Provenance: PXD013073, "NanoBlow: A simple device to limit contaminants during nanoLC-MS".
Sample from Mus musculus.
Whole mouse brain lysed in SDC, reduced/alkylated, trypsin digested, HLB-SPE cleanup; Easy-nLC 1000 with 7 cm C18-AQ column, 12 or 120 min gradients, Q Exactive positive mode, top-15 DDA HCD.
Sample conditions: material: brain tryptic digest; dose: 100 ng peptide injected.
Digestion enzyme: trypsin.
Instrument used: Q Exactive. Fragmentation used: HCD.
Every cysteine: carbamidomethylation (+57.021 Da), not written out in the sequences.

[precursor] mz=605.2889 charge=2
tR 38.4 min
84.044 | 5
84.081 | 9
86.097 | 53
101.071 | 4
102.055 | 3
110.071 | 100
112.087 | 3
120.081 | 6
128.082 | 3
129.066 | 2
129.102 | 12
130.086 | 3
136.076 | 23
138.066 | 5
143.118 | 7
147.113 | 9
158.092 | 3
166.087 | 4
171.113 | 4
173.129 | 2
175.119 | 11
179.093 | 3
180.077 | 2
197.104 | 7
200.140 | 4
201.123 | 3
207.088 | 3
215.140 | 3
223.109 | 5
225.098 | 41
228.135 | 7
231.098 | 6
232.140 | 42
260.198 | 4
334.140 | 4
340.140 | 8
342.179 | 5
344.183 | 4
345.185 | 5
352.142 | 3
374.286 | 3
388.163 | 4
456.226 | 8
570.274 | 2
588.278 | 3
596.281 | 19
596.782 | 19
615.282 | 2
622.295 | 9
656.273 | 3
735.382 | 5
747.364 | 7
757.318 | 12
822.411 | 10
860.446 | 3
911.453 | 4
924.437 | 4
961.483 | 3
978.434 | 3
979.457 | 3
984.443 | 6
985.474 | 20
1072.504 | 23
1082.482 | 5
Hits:
- HSYSLGFADGR - 0.99
Mods: none
Cleavages seen: 7 of 10
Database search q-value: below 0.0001
Protein match: Protein bassoon (Bsn, O88737)
Protein positions: 2026-2036
Species: Mus musculus
Residues whose order the peaks leave open: G6-D9
Marked peaks:
84.044 | 5 = ?
84.081 | 9 = ?
86.097 | 53 = L/I immonium
101.071 | 4 = ?
102.055 | 3 = ?
110.071 | 100 = H immonium
112.087 | 3 = R-NH3 immonium
120.081 | 6 = F immonium
128.082 | 3 = ?
129.066 | 2 = ?
129.102 | 12 = ?
130.086 | 3 = ?
136.076 | 23 = Y immonium
138.066 | 5 = ?
143.118 | 7 = int(LG-CO)
147.113 | 9 = ?
158.092 | 3 = y1-NH3
166.087 | 4 = ?
171.113 | 4 = int(LG)
173.129 | 2 = int(SL-CO)
175.119 | 11 = y1
179.093 | 3 = ?
180.077 | 2 = ?
197.104 | 7 = a2
200.140 | 4 = ?
201.123 | 3 = int(SL)
207.088 | 3 = b2-H2O
215.140 | 3 = ?
223.109 | 5 = ?
225.098 | 41 = b2
228.135 | 7 = ?
231.098 | 6 = ?
232.140 | 42 = y2
260.198 | 4 = ?
334.140 | 4 = int(FAD)
340.140 | 8 = ?
342.179 | 5 = ?
344.183 | 4 = ?
345.185 | 5 = ?
352.142 | 3 = ?
374.286 | 3 = ?
388.163 | 4 = b3
456.226 | 8 = ?
570.274 | 2 = b5-H2O
588.278 | 3 = b5
596.281 | 19 = prec-H2O^2+
596.782 | 19 = prec-H2O^2+ iso1
615.282 | 2 = ?
622.295 | 9 = y6
656.273 | 3 = ?
735.382 | 5 = y7
747.364 | 7 = ?
757.318 | 12 = ?
822.411 | 10 = y8
860.446 | 3 = ?
911.453 | 4 = ?
924.437 | 4 = ?
961.483 | 3 = ?
978.434 | 3 = b9
979.457 | 3 = ?
984.443 | 6 = ?
985.474 | 20 = y9
1072.504 | 23 = y10
1082.482 | 5 = ?